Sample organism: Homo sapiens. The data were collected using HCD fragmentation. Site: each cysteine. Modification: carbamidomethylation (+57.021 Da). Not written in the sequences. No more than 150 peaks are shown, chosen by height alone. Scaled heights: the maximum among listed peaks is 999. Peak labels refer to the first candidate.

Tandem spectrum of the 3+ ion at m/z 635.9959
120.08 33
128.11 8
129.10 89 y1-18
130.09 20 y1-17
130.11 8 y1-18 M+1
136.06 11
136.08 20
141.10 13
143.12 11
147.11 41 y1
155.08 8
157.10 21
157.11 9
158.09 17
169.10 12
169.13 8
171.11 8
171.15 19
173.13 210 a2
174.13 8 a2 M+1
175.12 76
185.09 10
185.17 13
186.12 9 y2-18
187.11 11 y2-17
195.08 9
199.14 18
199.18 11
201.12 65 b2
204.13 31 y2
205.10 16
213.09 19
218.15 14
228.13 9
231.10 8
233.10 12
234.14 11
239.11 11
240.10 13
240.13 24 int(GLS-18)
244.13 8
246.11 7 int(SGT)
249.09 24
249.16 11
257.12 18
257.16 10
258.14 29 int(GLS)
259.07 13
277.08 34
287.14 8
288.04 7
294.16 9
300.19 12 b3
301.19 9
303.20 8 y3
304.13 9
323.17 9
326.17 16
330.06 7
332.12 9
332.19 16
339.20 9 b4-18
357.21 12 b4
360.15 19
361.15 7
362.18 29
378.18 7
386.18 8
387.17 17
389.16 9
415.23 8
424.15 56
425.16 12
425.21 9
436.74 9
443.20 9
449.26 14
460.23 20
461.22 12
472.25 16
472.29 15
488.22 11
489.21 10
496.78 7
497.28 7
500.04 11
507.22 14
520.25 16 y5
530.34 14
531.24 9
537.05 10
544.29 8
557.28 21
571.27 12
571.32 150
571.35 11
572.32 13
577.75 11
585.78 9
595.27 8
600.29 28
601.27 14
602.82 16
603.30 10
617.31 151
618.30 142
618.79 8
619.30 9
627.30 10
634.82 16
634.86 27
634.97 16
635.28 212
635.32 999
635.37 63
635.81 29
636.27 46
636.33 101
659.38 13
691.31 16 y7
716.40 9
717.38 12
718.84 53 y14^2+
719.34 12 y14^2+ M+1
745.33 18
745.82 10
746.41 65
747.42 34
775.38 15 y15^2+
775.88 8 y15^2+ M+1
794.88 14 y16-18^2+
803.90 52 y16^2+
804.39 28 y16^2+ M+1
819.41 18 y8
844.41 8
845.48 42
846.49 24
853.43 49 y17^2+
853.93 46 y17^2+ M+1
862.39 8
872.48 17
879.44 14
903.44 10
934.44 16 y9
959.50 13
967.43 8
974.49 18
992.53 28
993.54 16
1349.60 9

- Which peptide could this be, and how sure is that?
  SIVGLSGTEKDKGNCGVGK
Estimated confidence: 99%

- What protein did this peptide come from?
  Rho GTPase-activating protein 5 (ARHGAP5, Q13017), residues 16 to 34.

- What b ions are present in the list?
  b2, b3 and b4.

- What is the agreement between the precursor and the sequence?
  Calc. m/z 635.9948, error +1.7 ppm.

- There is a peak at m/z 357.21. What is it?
  The ion observed at m/z 357.21 is b4. It represents the first 4 residues (SIVG), charge 1+.